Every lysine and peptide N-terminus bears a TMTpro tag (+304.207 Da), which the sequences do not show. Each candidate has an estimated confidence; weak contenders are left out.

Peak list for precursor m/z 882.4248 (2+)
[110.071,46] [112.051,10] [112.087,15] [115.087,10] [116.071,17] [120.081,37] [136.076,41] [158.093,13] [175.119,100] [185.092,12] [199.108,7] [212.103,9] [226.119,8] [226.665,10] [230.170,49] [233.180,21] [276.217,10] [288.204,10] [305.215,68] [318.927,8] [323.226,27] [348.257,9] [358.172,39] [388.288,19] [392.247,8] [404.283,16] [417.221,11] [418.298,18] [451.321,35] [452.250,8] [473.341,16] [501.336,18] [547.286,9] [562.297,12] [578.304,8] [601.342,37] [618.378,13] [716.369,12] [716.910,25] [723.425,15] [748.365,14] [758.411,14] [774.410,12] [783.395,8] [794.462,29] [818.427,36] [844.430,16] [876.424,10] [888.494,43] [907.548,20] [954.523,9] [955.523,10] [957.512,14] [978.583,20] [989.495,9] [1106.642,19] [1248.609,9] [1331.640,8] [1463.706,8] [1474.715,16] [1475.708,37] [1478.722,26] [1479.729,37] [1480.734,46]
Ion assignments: 112.087 (R-17 immonium) | 120.081 (F immonium) | 158.093 (y1-17) | 175.119 (y1) | 305.215 (cleaved tag) | 452.250 (b1) | 547.286 (y4-17) | 1248.609 (y10-64)
Possible identities:
- M(ox)M(ox)NDQLMFLER [doubtful, 30%]
- M(ox)MNDQLM(ox)FLER [doubtful, 25%]
The doubt is over which residue is modified.

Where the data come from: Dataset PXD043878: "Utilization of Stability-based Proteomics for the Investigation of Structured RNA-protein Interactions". Sample source (organism): Homo sapiens. Recorded for this sample: strain: LNCaP; material: nuclear lysate. The proteins underwent trypsin digestion. Measured on Orbitrap Exploris 480 (HCD).